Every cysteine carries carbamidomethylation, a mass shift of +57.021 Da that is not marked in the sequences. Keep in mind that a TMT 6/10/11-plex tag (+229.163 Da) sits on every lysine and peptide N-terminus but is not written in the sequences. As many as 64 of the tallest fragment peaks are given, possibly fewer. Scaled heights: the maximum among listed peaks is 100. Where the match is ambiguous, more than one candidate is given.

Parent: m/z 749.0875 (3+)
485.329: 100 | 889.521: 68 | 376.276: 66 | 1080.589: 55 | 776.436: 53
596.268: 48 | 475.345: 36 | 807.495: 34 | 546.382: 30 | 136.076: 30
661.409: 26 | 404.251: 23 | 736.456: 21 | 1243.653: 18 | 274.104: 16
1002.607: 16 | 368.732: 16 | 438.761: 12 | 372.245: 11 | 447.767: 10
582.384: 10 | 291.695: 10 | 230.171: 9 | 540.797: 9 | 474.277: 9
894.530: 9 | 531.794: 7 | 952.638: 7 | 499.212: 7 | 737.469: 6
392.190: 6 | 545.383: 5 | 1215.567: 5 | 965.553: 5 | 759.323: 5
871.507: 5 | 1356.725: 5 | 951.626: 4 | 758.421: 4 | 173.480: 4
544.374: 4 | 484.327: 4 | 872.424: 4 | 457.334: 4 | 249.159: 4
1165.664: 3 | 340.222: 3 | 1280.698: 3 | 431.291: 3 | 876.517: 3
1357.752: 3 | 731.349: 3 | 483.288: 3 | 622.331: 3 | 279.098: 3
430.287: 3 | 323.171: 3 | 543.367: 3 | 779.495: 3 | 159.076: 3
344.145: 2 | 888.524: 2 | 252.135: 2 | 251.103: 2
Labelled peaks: 376.276 [y1 +K] | 475.345 [y2 +V] | 546.382 [y3 +A] | 661.409 [y4 +D] | 776.436 [y5 +D] | 889.521 [y6 +L] | 1002.607 [y7 +I] | 1165.664 [y8 +Y] | 1280.698 [y9 +D] | 372.245 [b2 +AA] | 485.329 [b3 +L] | 582.384 [b4 +P] | 736.456 [b6 +PG] | 807.495 [b7 +A] | 894.530 [b8 +S] | 1080.589 [b10 +AD] | 1243.653 [b11 +Y] | 1356.725 [b12 +I] | 758.421 [y5-H2O] | 871.507 [y6-H2O] | 876.517 [b8-H2O] | 457.334 [a3] | 779.495 [a7] | 159.076 [int. AS] | 251.103 [int. DY-CO] | 252.135 [int. PPG] | 274.104 [int. SAD] | 279.098 [int. DY] | 323.171 [int. PPGA] | 344.145 [int. LDD] | 499.212 [int. PGASAD] | 136.076 [Imm-Y] | 230.171 [intact tag]
Call: AALPPGASADYILDDAVK
Confidence in the match: very high, 99%
Not ruled out: none close
Molecular formula: C96[13C]8H167N21[15N]2O31; Precursor error: -0.0 ppm; Explained intensity: 74%; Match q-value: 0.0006; Protein match: Protein-tyrosine sulfotransferase (CHLRE_09g390350v5, A0A2K3DDK1); Protein's organism: Chlamydomonas reinhardtii; Neutral mass: 2244.241 Da

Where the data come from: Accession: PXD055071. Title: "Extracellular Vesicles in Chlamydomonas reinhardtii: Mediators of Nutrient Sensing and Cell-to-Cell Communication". The sample was obtained from Chlamydomonas reinhardtii. The study examines extracellular vesicles released by the green microalga Chlamydomonas reinhardtii at different growth stages and under nitrogen depletion. EV proteomes were compared across logarithmic growth, nitrogen depletion and plateau (stationary) stage cultures, each in triplicate. For digestion, trypsin was used. The fragmentation method was HCD, and the measurements were made on Orbitrap Fusion.